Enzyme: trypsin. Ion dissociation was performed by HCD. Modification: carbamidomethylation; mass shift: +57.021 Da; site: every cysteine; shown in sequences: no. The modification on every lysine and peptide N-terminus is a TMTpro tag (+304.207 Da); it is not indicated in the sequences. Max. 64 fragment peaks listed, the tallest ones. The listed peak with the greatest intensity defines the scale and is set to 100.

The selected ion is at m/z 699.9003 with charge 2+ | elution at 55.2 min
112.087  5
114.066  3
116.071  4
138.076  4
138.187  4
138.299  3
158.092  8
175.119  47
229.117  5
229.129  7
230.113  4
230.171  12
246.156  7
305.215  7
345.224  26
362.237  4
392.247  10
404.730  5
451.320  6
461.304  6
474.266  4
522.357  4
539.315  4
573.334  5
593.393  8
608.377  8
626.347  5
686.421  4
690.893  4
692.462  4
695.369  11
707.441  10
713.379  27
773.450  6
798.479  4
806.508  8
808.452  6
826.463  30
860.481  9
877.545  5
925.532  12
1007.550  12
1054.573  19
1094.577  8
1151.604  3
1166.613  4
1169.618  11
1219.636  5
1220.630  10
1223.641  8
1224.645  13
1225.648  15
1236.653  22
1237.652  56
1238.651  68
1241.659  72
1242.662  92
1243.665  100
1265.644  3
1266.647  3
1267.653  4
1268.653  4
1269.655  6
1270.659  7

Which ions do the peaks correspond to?
175.119 y1 +R; 246.156 y2 +A; 345.224 y3 +V; 474.266 y4 +E; 573.334 y5 +V; 686.421 y6 +I; 773.450 y7 +S; 860.481 y8 +S; 1007.550 y9 +F; 392.247 b1 +S; 539.315 b2 +F; 626.347 b3 +S; 713.379 b4 +S; 826.463 b5 +I; 925.532 b6 +V; 1054.573 b7 +E; 158.092 y1-NH3; 229.129 y2-NH3; 695.369 b4-H2O; 808.452 b5-H2O; 690.893 p-H2O++; 112.087 Imm-R-NH3; 305.215 intact tag

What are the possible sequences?
SFSSIVEVAR (99%)
Another precursor seems to contribute: GVFVVAAK (2+), giving 451.320 y1; 461.304 b2; 522.357 y2; 593.393 y3; 692.462 y4; 707.441 b4; 806.508 b5; 877.545 b6